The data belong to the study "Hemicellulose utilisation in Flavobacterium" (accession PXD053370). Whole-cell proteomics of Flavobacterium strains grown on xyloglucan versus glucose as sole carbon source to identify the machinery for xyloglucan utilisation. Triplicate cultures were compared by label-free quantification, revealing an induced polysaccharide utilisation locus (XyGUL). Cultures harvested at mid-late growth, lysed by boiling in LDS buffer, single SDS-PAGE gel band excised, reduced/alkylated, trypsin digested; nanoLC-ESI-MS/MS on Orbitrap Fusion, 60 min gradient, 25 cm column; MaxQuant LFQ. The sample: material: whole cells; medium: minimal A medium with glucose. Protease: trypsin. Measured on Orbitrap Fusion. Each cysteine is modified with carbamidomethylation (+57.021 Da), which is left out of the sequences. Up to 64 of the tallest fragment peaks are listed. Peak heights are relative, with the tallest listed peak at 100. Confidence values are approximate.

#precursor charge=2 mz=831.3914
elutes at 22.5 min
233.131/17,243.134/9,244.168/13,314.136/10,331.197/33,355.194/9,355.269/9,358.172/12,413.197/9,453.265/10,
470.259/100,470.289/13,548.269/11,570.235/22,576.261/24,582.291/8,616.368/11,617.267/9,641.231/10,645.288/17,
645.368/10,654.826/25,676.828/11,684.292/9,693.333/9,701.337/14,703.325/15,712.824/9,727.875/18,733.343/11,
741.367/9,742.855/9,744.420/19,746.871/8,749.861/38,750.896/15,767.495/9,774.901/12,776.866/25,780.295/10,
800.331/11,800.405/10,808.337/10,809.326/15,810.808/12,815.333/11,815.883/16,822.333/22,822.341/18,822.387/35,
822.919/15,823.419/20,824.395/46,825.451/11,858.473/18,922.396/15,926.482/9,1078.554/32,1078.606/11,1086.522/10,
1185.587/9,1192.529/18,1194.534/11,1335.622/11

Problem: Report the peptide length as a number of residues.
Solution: It contains 14 residues.

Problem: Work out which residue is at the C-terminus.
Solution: Lysine, symbol K.

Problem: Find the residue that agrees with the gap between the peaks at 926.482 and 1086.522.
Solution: Between the peaks lies a gap of 160.040, matching cysteine (C) with carbamidomethylation, for which the residue mass is 160.031.

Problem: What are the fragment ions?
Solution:
mz,ion
244.17,y2+
470.26,y4+
825.45,y7+
926.48,y8+
1086.52,y9+
1185.59,y10+
701.34,y12++
749.86,y13++
576.26,b5+
1192.53,b10+
355.19,y3-H2O+
233.13,a2+
548.27,a5+
822.39,p-H2O++
314.14,internal-PSE
358.17,internal-TQQ

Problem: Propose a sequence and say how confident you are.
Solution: {"YPSEVCTQQVPEPK": "firm"}

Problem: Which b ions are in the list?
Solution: b5 and b10.

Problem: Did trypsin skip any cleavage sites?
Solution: The peptide contains none.

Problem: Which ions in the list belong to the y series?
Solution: y2, y4, y7, y8, y9, y10, y12 and y13.

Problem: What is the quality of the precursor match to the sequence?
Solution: Calculation gives m/z 831.3956, hence an error of -5.1 ppm.